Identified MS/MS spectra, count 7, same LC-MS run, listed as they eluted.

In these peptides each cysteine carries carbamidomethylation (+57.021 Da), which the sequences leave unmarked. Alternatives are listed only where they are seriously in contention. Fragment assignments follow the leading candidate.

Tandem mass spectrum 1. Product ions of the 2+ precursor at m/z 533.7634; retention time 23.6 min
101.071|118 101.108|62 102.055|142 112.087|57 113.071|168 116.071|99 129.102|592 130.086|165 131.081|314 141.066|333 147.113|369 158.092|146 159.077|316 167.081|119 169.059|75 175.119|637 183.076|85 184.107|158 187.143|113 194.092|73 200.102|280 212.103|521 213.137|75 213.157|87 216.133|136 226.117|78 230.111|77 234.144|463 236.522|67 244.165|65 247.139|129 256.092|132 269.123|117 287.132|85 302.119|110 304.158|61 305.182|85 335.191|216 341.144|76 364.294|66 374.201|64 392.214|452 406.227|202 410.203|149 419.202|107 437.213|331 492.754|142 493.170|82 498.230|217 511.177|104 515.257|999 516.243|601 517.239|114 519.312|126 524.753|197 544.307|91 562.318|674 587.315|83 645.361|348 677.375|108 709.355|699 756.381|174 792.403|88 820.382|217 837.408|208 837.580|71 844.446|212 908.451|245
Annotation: 101.07 imm(Q), 101.11 imm(K), 129.10 y1-H2O, 130.09 y1-NH3, 131.08 a2, 141.07 b2-H2O, 147.11 y1, 159.08 b2, 200.10 internal AQ, 212.10 b3-H2O, 216.13 y2-H2O, 230.11 b3, 234.14 y2, 335.19 y3, 341.14 b4-NH3, 374.20 y4-H2O, 392.21 y4, 410.20 y8-H2O++, 498.23 b6-CH4SO, 524.75 precursor-H2O++, 544.31 y6-H2O, 562.32 y6, 709.36 y7, 820.38 y8-NH3, 837.41 y8, 844.45 y9-CH4SO, 908.45 y9
Match: GTAQM[Oxidation]GLGTSK (confidence 99%)

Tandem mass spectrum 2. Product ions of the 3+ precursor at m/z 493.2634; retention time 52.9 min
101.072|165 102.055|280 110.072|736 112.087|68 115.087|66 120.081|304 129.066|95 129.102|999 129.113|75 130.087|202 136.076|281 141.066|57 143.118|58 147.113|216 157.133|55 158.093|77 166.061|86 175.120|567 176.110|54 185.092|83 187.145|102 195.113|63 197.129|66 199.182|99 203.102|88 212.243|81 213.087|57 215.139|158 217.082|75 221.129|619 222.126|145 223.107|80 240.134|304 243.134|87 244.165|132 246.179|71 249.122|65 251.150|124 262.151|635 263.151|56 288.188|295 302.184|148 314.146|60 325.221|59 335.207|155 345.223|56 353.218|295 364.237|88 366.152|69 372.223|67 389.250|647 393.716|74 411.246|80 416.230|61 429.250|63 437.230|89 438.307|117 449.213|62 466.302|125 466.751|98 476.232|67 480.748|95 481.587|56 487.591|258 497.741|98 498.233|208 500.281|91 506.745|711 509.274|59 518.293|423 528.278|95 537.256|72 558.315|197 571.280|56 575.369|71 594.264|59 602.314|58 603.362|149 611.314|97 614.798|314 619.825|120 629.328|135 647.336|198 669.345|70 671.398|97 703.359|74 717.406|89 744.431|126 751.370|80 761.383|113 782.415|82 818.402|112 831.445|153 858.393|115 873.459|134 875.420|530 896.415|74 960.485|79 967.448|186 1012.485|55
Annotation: 101.07 imm(Q), 102.06 imm(E), 110.07 imm(H), 112.09 imm(R-NH3), 129.11 imm(R), 158.09 y1-NH3, 175.12 y1, 187.15 internal TL-CO, 197.13 internal TL-H2O, 215.14 internal TL, 222.13 b2-H2O, 223.11 b2-NH3, 240.13 b2, 251.15 internal IH, 302.18 b5++, 325.22 a3, 335.21 b3-H2O, 353.22 b3, 364.24 internal LIH, 366.15 internal HGGN, 372.22 y3-NH3, 389.25 y3, 416.23 b8++, 438.31 a4, 466.30 b4, 480.75 b9++, 487.59 precursor-NH3+++, 497.74 y9-H2O++, 498.23 y9-NH3++, 500.28 y4-H2O, 506.75 y9++, 518.29 y4, 575.37 a5, 603.36 b5, 611.31 y11-NH3++, 619.83 y11++, 629.33 y5-H2O, 647.34 y5, 717.41 b7, 761.38 y6, 818.40 y7, 831.45 b8, 858.39 y8-NH3, 875.42 y8, 960.49 b9, 1012.49 y9
Match: [Gln->pyro-Glu]-QKLIHGGNEETLR (confidence 99%)

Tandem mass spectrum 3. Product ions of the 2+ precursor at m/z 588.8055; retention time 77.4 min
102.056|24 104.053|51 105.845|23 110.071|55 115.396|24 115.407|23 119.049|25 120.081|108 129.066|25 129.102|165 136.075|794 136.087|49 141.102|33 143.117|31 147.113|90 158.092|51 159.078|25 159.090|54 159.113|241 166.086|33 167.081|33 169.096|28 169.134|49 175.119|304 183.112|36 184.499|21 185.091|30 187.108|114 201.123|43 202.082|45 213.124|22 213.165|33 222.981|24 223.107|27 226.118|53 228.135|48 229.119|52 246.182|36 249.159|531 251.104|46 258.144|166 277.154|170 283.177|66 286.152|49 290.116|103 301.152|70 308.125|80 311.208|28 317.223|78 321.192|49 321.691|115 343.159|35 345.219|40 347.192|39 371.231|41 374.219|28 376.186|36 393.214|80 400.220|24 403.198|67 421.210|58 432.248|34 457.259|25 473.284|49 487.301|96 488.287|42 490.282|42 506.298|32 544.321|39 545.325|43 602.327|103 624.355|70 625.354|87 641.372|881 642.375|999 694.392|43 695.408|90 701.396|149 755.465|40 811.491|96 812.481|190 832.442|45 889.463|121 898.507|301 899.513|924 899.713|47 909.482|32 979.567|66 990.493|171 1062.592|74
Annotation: 104.05 imm(M), 158.09 y1-NH3, 159.11 a2, 169.10 b2-H2O, 175.12 y1, 187.11 b2, 286.15 y2-NH3, 374.22 y3, 487.30 y4, 602.33 y5, 701.40 y6, 832.44 y7, 889.46 y8, 990.49 y9
Match: SVTGMVDLAQR (confidence 99%)
Probably mixed in: LYSGLPAGIQR, charge 2, m/z 587.83; its peaks: 277.15 b2, 421.21 b4, 473.28 y4, 544.32 y5, 641.37 y6, 898.51 y9

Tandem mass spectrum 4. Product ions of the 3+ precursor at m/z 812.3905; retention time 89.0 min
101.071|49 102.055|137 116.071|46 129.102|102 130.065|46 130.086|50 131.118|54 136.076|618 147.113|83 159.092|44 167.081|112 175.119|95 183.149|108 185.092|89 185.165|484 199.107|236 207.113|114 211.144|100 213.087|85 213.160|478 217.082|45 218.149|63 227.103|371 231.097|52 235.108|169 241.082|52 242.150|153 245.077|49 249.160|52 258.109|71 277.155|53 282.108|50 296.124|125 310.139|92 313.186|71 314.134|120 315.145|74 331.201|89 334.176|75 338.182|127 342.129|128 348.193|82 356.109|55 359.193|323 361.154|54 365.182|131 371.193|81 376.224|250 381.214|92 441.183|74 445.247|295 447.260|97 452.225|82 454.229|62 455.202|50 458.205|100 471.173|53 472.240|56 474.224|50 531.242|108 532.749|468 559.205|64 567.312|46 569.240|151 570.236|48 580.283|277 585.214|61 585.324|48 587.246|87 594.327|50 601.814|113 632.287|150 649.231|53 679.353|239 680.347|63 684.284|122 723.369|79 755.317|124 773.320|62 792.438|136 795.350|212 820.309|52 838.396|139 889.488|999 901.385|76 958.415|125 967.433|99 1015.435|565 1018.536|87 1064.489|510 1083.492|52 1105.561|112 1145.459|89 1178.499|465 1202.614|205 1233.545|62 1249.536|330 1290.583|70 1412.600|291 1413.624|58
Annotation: 101.07 imm(Q), 102.06 imm(E), 136.08 imm(Y), 175.12 y1, 242.15 b2, 296.12 internal PSE-H2O, 314.13 internal PSE, 338.18 y2, 342.13 internal EDP, 371.19 b3, 445.25 y7++, 452.23 y3, 454.23 b4-H2O, 471.17 internal EEDP, 472.24 b4, 567.31 b5-H2O, 580.28 y4, 585.32 b5, 601.81 y10++, 679.35 y5, 792.44 y6, 889.49 y7, 1018.54 y8, 1105.56 y9, 1202.61 y10, 1233.55 b11
Match: LQETLSSTEEDPSEPLVQNYR (confidence 99%)
Probably mixed in: EPTMQWQEDPEPEDENVYAK, charge 3, m/z 812.35; its peaks: 147.11 y1, 218.15 y2, 227.10 b2, 381.21 y3, 587.25 b5, 594.33 y5, 723.37 y6, 838.40 y7, 901.39 b7, 967.43 y8, 1064.49 y9, 1145.46 b9, 1290.58 y11

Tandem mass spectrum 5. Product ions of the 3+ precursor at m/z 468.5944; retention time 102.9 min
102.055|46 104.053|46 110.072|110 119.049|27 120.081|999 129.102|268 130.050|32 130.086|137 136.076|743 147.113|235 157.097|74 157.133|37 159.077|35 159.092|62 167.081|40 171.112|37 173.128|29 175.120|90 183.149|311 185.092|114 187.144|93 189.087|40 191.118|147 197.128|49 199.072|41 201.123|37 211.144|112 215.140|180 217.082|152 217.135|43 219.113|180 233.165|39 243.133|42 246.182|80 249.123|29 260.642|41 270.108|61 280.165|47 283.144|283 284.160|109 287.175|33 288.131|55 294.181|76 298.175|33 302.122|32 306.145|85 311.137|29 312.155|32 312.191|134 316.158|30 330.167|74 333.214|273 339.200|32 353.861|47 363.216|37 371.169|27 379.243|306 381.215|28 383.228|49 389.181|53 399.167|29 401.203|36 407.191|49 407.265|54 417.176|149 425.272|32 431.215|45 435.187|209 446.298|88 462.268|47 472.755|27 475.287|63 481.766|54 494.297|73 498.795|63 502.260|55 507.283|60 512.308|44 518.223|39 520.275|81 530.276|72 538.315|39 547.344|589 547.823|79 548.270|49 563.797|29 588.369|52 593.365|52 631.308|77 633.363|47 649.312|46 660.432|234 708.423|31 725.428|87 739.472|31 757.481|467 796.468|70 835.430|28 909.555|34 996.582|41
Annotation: 110.07 imm(H), 120.08 imm(F), 129.10 y1-H2O, 130.09 y1-NH3, 136.08 imm(Y), 147.11 y1, 280.17 internal PSL-H2O, 283.14 a2, 298.18 internal PSL, 311.14 b2, 363.22 y6++, 475.29 y4, 498.80 y9++, 538.32 y10-H2O++, 588.37 y5, 725.43 y6, 796.47 y7, 909.56 y8, 996.58 y9
Match: YFPSLAHLTNLK (confidence 99%)
Probably mixed in: FASEITPITISVK, charge 3, m/z 469.27; its peaks: 219.11 b2, 246.18 y2, 306.15 b3, 333.21 y3, 435.19 b4, 446.30 y4, 547.34 y5, 548.27 b5, 660.43 y6, 757.48 y7

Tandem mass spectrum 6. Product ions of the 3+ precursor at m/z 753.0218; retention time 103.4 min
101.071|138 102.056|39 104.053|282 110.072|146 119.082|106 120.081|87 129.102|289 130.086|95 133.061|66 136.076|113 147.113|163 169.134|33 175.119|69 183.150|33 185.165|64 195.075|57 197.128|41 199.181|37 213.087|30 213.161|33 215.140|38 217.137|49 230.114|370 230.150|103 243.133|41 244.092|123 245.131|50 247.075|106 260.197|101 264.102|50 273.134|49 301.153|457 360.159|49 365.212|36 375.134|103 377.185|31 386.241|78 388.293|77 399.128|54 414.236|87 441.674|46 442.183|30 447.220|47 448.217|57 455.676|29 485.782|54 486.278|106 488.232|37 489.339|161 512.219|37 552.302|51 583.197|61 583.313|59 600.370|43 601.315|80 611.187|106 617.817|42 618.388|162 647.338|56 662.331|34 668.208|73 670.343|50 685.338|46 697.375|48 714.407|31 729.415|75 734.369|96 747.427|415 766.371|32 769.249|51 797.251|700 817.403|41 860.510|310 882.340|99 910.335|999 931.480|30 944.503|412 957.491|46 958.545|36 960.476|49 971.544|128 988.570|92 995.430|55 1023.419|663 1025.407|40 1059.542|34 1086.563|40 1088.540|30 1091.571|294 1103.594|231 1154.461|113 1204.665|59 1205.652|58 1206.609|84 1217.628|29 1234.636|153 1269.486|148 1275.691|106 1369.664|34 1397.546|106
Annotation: 101.07 imm(Q), 102.06 imm(E), 104.05 imm(M), 110.07 imm(H), 129.10 y1-H2O, 130.09 y1-NH3, 147.11 y1, 215.14 internal EI-CO, 217.14 internal IM-CO, 230.15 internal TK, 243.13 internal EI, 244.09 internal DQ, 245.13 internal IM, 247.08 internal MD, 260.20 y2, 360.16 internal IMD, 365.21 y6-H2O++, 375.13 internal MDQ, 388.29 y3, 399.13 b7++, 455.68 b8++, 485.78 y8-H2O++, 486.28 y8-NH3++, 488.23 internal EETK, 489.34 y4, 552.30 y9++, 583.20 a5, 600.37 y5-H2O, 611.19 b5, 617.82 y10++, 668.21 b6, 729.42 y6-H2O, 747.43 y6, 797.25 b7, 860.51 y7, 882.34 a8, 910.34 b8, 971.54 y8-NH3, 988.57 y8, 995.43 a9, 1023.42 b9, 1086.56 y9-NH3, 1103.59 y9, 1154.46 b10, 1234.64 y10, 1269.49 b11, 1397.55 b12
Match: [Gln->pyro-Glu]-QSDCHGEIIMDQLEETKLK (confidence 99%)
Probably mixed in: TQAIFPISSLGDQK, charge 2, m/z 752.90; its peaks: 230.11 b2, 301.15 b3, 414.24 b4, 447.22 y4, 647.34 y6, 734.37 y7, 944.50 y9, 1091.57 y10, 1204.67 y11, 1275.69 y12

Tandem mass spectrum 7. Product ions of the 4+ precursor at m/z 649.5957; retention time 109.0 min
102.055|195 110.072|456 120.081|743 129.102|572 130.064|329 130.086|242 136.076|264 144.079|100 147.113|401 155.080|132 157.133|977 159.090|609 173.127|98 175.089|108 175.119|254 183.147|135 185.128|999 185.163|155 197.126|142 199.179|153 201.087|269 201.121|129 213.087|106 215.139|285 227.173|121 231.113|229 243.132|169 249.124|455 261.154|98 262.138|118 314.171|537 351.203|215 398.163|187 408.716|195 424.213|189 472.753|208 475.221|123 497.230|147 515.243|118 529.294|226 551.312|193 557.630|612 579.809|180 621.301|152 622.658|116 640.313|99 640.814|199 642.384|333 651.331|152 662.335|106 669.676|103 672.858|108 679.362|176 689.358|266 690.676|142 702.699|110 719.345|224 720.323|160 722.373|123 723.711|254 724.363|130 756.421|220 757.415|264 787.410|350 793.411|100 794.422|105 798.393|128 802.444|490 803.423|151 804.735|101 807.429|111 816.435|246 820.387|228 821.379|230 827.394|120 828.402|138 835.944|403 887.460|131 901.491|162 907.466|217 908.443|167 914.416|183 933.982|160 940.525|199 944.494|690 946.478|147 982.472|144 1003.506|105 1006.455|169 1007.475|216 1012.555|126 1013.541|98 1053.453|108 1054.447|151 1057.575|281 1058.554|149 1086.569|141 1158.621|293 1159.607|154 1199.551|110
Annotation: 102.06 imm(E), 110.07 imm(H), 120.08 imm(F), 129.10 y1-H2O, 130.09 y1-NH3, 147.11 y1, 157.13 a2, 185.13 b2, 314.17 b3, 351.20 y3, 408.72 y7++, 472.75 y9++, 529.29 y10++, 551.31 y5, 579.81 y11++, 622.66 y18+++, 672.86 y13++, 690.68 y20+++, 723.71 y21+++, 816.44 y7, 887.46 y8, 944.49 y9, 982.47 b9, 1057.58 y10, 1158.62 y11
Match: LAEIVGM[Oxidation]HDLGVSVTLGAHQSIGFK (confidence 99%)

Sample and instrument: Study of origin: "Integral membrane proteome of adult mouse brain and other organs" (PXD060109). The analysed material came from Mus musculus. Sample details: genotype: wild type; material: heart; extract: integral membrane fraction (carbonate-extracted); time: adult. Proteolytic enzyme: trypsin.